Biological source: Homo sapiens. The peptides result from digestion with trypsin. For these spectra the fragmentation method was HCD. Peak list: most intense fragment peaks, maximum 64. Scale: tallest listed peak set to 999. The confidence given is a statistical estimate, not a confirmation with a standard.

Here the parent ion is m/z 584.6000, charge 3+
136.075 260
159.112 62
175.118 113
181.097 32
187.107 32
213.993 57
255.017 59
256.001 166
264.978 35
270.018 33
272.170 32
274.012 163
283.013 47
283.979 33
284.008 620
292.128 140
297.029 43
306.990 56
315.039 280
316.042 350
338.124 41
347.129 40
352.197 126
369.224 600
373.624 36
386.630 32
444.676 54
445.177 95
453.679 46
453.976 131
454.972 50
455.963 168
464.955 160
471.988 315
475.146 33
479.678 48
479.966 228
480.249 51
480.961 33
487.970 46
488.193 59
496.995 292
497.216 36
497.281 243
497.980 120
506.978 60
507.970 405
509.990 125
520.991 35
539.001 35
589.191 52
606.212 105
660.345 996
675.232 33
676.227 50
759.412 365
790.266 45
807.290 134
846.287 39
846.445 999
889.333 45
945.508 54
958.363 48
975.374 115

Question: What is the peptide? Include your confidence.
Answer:
* QESM(ox)NSNVSVYQPPR - fairly high

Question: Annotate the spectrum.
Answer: 136.075 immonium Y, 159.112 internal VS-CO, 175.118 y1, 187.107 internal VS, 272.170 y2, 292.128 internal YQ, 352.197 y3-NH3, 369.224 y3, 475.146 b4-NH3, 480.249 y4-NH3, 497.281 y4, 589.191 b5-NH3, 606.212 b5, 660.345 y5, 675.232 b6-H2O, 676.227 b6-NH3, 759.412 y6, 790.266 b7-NH3, 807.290 b7, 846.445 y7, 889.333 b8-NH3, 945.508 y8, 975.374 b9-H2O

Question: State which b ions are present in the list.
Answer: b5 and b7.